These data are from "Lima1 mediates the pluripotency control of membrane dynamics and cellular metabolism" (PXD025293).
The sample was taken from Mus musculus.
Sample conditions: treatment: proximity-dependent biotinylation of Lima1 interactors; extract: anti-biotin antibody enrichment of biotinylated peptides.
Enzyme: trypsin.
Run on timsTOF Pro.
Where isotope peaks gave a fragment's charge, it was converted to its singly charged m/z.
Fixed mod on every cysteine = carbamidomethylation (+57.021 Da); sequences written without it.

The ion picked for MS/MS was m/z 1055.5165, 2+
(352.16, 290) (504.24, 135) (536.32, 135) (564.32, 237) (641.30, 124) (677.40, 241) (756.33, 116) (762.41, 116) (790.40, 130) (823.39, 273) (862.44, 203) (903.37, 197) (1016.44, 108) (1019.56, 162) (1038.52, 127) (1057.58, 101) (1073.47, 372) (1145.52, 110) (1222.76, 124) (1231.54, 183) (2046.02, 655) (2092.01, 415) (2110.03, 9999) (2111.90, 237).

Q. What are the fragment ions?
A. 504.24 y(4); 641.30 y(5) +H; 756.33 y(6) +D; 903.37 y(7) +M(+15.99); 1016.44 y(8) +I; 1073.47 y(9) +G; 1231.54 y(11) +SA; 823.39 y(15)++; 352.16 b(3) +FGF; 564.32 b(5) +IV; 677.40 b(6) +L; 1019.56 b(10)-H2O; 536.32 a(5); 2110.03 prec

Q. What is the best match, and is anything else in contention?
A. FGFIVLTTSAGIM(+15.99)DHEEAR 99%

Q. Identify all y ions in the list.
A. y4, y5, y6, y7, y8, y9, y11 and y15.